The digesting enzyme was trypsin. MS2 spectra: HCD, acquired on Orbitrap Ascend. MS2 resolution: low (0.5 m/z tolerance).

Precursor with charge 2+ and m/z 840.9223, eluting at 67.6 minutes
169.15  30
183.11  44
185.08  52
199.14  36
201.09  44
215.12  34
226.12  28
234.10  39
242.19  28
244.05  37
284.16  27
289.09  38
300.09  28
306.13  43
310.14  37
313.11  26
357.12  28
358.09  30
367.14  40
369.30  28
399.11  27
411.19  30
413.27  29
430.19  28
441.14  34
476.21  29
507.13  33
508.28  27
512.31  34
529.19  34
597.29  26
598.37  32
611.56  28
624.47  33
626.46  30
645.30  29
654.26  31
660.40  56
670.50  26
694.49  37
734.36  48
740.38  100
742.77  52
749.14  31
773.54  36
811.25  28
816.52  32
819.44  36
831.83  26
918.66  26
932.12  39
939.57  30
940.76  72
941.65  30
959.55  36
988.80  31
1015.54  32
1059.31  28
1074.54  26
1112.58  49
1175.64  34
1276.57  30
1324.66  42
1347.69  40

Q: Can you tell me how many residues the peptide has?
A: It has 13 residues.

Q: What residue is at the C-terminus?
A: R (arginine).

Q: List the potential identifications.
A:
1. WFATTDWIAIYQR[Label:13C(6)15N(4)] | confident

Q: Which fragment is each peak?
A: 185.08: y_1 | 306.13: a_2 | 313.11: y_2 | 476.21: y_3 | 660.40: y_5 | 773.54: y_6 | 831.83: parent-H2O^2 | 959.55: y_7 | 1074.54: y_8 | 1175.64: y_9 | 1276.57: y_10 | 1347.69: y_11

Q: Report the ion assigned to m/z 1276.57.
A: The peak at m/z 1276.57 is the ion y_10, which here means the last 10 residues (TTDWIAIYQR), charge 1+.